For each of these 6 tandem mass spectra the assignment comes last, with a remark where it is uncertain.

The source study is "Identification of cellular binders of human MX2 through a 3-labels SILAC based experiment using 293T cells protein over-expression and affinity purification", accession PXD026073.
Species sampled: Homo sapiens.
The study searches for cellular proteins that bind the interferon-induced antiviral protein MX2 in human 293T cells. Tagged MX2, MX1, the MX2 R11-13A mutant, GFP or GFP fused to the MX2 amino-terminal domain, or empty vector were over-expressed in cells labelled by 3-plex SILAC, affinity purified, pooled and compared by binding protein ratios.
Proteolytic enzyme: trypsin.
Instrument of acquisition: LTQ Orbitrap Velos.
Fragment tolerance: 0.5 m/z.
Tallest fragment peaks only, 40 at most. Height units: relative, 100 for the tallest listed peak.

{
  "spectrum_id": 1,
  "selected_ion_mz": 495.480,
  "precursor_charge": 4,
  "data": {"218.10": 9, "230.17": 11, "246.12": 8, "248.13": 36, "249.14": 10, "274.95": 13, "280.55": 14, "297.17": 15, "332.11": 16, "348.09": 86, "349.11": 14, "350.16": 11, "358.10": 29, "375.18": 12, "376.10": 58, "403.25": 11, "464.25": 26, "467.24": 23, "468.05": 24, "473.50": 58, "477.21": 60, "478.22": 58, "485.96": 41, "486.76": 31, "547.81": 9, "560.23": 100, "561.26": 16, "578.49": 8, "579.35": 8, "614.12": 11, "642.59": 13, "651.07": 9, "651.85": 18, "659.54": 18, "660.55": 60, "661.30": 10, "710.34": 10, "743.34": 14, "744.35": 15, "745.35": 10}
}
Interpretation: NAHSATTW(ox)SGQYVGGAEAR
Confidence: weak
Close rivals: NAH(ox)SATTWSGQYVGGAEAR - very weak
Labelled peaks for the leading candidate: 246.12 -> y2; 375.18 -> y3; 464.25 -> b5-NH3; 547.81 -> y11 2+; 560.23 -> y6; 561.26 -> y6 isotope; 579.35 -> b11 2+; 659.54 -> y7; 660.55 -> b12 2+; 710.34 -> b13 2+

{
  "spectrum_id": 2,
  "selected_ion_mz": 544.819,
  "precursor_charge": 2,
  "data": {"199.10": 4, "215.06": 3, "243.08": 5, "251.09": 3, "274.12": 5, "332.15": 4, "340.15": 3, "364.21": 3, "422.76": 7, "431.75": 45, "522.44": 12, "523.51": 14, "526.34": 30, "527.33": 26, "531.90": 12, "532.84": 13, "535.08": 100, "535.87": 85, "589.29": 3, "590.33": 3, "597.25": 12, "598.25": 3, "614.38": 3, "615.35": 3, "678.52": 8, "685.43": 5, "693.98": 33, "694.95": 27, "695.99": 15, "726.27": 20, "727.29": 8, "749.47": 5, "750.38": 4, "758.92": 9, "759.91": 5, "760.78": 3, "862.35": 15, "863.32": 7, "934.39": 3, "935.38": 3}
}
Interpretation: LLK(+8)EAGEANK(+8)
Confidence: very strong
Close rivals: nothing close
Labelled peaks: 199.10 -> a2; 251.09 -> y2-H2O; 340.15 -> y3; 431.75 -> y8 2+; 526.34 -> y5; 597.25 -> y6; 598.25 -> y6 isotope; 726.27 -> y7; 727.29 -> y7 isotope; 749.47 -> b7; 862.35 -> y8; 863.32 -> y8 isotope; 934.39 -> b9

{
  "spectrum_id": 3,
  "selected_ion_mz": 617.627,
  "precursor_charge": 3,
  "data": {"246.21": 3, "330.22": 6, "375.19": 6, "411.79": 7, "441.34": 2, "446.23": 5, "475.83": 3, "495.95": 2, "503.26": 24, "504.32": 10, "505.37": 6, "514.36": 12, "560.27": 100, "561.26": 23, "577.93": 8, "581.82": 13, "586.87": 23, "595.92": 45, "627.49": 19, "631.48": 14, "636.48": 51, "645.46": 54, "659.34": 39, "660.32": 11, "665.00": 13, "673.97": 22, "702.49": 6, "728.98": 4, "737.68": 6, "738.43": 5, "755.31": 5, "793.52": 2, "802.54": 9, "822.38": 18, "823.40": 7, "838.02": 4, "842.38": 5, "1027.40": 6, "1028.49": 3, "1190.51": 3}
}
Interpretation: none found

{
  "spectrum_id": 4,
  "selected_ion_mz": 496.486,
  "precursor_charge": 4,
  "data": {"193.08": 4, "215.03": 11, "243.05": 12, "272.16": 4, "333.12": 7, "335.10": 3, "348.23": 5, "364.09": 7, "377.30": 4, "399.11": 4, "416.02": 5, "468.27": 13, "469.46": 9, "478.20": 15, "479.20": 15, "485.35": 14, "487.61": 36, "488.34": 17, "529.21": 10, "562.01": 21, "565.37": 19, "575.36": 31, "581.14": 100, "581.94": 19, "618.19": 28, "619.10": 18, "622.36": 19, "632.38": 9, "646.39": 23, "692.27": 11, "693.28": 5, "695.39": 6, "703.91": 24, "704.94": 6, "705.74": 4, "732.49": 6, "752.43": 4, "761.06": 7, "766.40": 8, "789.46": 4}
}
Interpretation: NN(deam)IADYALSAGTTAMNAQR
Confidence: very weak
Close rivals: N(deam)NIADYALSAGTTAMNAQR - very weak
Labelled peaks for the leading candidate: 488.34 -> y4; 529.21 -> b5; 646.39 -> y13 2+; 692.27 -> b6; 693.28 -> b6 isotope

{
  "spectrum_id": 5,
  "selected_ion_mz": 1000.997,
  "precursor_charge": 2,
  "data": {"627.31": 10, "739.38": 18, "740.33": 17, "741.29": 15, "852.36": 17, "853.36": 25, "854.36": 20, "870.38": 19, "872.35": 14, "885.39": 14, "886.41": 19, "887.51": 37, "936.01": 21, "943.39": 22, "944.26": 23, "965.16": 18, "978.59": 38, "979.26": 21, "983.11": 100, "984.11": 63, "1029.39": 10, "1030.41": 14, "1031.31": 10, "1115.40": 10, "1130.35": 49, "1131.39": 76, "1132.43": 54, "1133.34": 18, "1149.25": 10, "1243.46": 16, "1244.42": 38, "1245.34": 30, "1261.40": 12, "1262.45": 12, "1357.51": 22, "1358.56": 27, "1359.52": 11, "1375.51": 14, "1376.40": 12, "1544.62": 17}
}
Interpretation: K(+4)ISENFYFDLNSEQMK(+4)
Confidence: weak
Close rivals: GSLQEESLRDKIPEEDR - very weak
Labelled peaks for the leading candidate: 853.36 -> y7; 886.41 -> b7; 1115.40 -> y9; 1131.39 -> b9-NH3; 1132.43 -> b9-NH3 isotope; 1243.46 -> b10-H2O; 1261.40 -> b10 or y10-NH3; 1357.51 -> b11-H2O; 1358.56 -> b11-NH3; 1359.52 -> b11-NH3 isotope; 1375.51 -> b11; 1376.40 -> b11 isotope

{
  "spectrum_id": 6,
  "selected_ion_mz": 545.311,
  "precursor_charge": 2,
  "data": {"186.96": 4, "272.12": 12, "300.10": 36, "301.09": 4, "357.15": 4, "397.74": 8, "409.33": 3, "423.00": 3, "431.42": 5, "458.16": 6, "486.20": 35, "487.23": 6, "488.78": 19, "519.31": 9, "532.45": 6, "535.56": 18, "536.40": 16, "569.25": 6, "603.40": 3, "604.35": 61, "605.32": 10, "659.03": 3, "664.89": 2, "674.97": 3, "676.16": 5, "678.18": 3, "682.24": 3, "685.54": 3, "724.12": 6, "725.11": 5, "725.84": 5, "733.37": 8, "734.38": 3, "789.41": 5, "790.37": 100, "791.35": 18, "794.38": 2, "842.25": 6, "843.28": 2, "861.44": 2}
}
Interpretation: LWGEPVNLR(+6)
Confidence: very strong
Close rivals: nothing close
Labelled peaks: 272.12 -> a2; 300.10 -> b2; 357.15 -> b3; 458.16 -> a4; 486.20 -> b4; 487.23 -> b4 isotope; 488.78 -> y8 2+; 604.35 -> y5; 605.32 -> y5 isotope; 682.24 -> b6; 733.37 -> y6; 734.38 -> y6 isotope; 790.37 -> y7; 791.35 -> y7 isotope